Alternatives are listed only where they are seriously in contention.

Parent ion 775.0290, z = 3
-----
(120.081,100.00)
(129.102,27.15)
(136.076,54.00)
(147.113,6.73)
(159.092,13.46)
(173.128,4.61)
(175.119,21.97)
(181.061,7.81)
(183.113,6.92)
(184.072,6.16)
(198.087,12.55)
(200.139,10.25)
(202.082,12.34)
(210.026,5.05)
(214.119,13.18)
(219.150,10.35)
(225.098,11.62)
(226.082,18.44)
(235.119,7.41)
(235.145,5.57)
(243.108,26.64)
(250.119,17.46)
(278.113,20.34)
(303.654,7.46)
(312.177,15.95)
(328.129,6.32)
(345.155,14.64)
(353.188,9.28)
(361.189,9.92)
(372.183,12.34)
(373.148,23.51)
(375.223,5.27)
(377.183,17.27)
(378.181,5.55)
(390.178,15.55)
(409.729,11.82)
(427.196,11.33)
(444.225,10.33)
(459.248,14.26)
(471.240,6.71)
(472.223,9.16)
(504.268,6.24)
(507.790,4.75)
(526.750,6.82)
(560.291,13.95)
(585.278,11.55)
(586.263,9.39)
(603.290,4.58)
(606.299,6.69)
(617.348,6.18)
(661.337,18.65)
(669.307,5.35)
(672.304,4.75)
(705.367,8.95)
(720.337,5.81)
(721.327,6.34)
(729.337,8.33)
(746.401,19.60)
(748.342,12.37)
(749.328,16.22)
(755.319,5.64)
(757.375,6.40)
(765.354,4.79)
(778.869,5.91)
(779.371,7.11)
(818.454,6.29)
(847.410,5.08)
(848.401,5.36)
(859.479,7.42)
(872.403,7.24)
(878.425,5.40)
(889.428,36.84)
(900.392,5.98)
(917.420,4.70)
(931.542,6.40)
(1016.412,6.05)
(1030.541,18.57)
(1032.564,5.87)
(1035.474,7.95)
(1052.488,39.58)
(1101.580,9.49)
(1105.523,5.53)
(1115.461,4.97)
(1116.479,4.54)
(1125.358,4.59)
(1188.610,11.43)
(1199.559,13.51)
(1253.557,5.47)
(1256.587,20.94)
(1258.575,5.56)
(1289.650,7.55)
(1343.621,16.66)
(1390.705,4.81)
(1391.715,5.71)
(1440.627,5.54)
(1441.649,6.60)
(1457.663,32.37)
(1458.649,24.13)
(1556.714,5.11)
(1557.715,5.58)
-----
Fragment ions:
175.119  y1
312.177  y2
459.248  y3
560.291  y4
661.337  y5
889.428  y7
1052.488  y8
526.750  y8^2
1199.559  y9
1256.587  y10
1343.621  y11
672.304  y11^2
1457.663  y12
729.337  y12^2
1556.714  y13
778.869  y13^2
243.108  b2
390.178  b3
757.375  y6-H2O
872.403  y7-NH3
1035.474  y8-NH3
1440.627  y12-NH3
720.337  y12-H2O^2
225.098  b2-H2O
226.082  b2-NH3
373.148  b3-NH3
471.240  b4-H2O
472.223  b4-NH3
586.263  b5-H2O
749.328  b6-H2O
848.401  b7-H2O
1253.557  b11-H2O
184.072  int NS-H2O
202.082  int NS
214.119  int VN
250.119  int YN-CO
278.113  int YN
361.189  int NFV
377.183  int YVN
120.081  imm. F
136.076  imm. Y
779.371  y13^2 isotope
1557.715  y13 isotope
First choice: QNFVDYVNSGFYNNTTFHR
Assignment confidence: strong
Modifications: none
Formula: C105H143N29O32
Theoretical neutral mass: 2322.0454 Da
Backbone bonds with an ion: 14 of 18
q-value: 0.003
Observed mass: 2322.065 Da

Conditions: The study's record names Escherichia coli and Saccharomyces cerevisiae. The sample: material: recombinant Trx-Pol32 RBM (aa 248-264) fusion protein expressed in E. coli; treatment: in vitro kinase reaction with TAP-tagged Cdc7. The peptides come from proteins digested with trypsin. Fragmentation by HCD; spectra measured on Orbitrap Exploris 480.